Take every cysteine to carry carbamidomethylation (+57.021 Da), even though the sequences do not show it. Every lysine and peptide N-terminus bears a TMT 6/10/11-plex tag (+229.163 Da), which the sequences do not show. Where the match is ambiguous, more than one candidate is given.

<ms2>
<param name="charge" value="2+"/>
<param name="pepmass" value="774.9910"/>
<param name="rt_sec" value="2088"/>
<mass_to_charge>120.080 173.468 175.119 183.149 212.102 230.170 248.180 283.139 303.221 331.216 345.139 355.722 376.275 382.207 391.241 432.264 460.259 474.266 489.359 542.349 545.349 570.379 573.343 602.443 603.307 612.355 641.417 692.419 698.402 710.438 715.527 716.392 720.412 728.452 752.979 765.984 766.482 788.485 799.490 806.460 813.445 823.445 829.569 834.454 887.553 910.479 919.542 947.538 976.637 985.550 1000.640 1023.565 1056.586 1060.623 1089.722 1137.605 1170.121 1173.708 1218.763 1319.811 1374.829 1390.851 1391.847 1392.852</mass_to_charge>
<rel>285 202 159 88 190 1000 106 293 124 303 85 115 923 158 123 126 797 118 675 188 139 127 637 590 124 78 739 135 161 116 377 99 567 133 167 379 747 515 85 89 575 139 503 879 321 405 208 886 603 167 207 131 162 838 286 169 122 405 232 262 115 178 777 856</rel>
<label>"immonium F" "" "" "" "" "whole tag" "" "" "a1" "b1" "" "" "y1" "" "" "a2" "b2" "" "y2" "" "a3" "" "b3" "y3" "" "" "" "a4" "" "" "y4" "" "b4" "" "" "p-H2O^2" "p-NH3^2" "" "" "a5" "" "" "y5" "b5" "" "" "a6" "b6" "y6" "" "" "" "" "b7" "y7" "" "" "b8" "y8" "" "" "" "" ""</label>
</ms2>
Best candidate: TELFNLLLK
Probability: 99%
Modified residues: only the fixed ones
Formula: C68[13C]8H127N13[15N]2O18
Bonds covered: 8 of 8
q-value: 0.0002
Source protein: adenosine deaminase (CTHT_0041000, G0SA49)
Protein's organism: Chaetomium thermophilum
Observed mass: 1547.967 Da
Order taken from the database: none

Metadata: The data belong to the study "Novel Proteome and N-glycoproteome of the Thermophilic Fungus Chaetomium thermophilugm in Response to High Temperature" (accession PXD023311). Sampled organism(s): Thermochaetoides thermophila. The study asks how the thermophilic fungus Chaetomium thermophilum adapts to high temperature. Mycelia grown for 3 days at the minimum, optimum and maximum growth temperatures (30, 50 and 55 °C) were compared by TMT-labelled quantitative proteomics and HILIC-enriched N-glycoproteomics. The sample: strain: CGMCC 3.17990; material: mycelium; medium: CCM medium; time: 3 days growth; temperature: 30, 50 and 55 °C mixed in one TMT set; fraction: 10. Protease: trypsin. Note that the data were acquired on Q Exactive Plus with HCD fragmentation.